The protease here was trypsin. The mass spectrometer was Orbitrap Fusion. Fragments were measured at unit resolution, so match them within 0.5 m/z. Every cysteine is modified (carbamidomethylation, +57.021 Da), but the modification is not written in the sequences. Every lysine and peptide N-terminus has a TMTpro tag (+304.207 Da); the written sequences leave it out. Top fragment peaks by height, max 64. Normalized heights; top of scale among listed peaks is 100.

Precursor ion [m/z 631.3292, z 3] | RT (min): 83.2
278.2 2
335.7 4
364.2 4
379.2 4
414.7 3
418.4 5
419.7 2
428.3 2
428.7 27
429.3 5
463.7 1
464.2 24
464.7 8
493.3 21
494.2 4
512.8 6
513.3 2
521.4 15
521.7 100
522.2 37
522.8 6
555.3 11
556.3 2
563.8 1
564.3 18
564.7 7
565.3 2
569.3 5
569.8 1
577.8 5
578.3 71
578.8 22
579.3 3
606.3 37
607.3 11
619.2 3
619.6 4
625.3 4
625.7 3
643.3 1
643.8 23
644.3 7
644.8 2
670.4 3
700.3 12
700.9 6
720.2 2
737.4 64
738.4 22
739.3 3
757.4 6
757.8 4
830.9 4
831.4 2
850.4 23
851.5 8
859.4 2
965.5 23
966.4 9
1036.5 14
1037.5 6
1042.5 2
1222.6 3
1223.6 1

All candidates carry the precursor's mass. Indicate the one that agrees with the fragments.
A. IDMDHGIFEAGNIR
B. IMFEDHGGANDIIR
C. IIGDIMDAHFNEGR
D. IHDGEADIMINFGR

D fits best. Counting the matched b and y ions gives 3 for A, 3 for B, 4 for C and 24 for D.

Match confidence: 99%
Interpreted peaks: 379.2 (y3); 493.3 (y4); 606.3 (y5); 737.4 (y6); 850.4 (y7); 965.5 (y8); 1036.5 (y9); 1222.6 (y11); 418.4 (b1); 555.3 (b2); 670.4 (b3); 335.7 (b3²⁺); 364.2 (b4²⁺); 428.7 (b5²⁺); 464.2 (b6²⁺); 1042.5 (b7); 521.7 (b7²⁺); 578.3 (b8²⁺); 643.8 (b9²⁺); 700.3 (b10²⁺); 757.4 (b11²⁺); 830.9 (b12²⁺); 859.4 (b13²⁺); 512.8 (b7-H2O²⁺); 569.3 (b8-H2O²⁺); 625.3 (prec-H2O³⁺); 494.2 (y4 M+1); 556.3 (b2 M+1); 607.3 (y5 M+1); 738.4 (y6 M+1); 851.5 (y7 M+1); 966.4 (y8 M+1); 1037.5 (y9 M+1); 1223.6 (y11 M+1)